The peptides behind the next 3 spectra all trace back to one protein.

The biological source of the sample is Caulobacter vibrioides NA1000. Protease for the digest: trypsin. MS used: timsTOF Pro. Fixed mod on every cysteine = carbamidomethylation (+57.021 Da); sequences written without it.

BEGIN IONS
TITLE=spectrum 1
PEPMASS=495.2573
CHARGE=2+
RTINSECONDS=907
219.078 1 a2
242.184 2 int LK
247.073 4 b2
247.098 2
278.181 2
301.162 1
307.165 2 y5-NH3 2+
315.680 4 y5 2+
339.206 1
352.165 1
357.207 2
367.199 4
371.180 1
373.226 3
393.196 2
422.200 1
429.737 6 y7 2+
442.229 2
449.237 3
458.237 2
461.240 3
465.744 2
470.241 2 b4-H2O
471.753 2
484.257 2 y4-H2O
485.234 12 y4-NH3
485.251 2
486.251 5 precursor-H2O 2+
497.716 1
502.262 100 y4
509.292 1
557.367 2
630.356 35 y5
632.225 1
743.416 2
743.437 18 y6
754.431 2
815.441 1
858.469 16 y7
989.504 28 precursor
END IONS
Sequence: MDLKPTER (99%)

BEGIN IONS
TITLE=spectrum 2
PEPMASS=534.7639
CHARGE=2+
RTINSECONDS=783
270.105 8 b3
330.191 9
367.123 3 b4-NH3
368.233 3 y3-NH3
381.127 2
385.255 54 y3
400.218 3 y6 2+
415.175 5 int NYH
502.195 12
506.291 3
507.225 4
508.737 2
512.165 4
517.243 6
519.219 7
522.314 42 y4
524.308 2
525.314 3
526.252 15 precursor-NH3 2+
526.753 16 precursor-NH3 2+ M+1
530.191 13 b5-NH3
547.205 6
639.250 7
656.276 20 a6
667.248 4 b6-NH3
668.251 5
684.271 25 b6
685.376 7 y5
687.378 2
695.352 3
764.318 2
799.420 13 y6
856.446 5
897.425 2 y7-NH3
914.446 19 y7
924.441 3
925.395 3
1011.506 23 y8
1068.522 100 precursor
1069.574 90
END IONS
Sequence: GPDNYHPIR (99%)

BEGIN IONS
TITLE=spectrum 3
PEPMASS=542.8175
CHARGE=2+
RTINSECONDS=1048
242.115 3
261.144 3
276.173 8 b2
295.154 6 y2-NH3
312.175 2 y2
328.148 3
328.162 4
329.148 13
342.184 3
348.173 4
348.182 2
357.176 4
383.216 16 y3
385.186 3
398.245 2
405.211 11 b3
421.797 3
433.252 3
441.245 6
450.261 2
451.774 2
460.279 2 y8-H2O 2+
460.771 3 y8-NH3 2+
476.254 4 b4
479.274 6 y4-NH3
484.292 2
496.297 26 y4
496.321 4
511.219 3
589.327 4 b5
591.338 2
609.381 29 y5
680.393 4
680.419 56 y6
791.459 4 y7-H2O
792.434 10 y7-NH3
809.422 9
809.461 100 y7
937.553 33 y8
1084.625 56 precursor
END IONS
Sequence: FKEAILAHR (99%)

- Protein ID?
  Penicillin-binding protein 1A (pbpY, A0A0H3C958).

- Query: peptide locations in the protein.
  MDLKPTER (1-8), FKEAILAHR (150-158), GPDNYHPIR (214-222).

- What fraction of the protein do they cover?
  3%, that is 26 of 789 residues.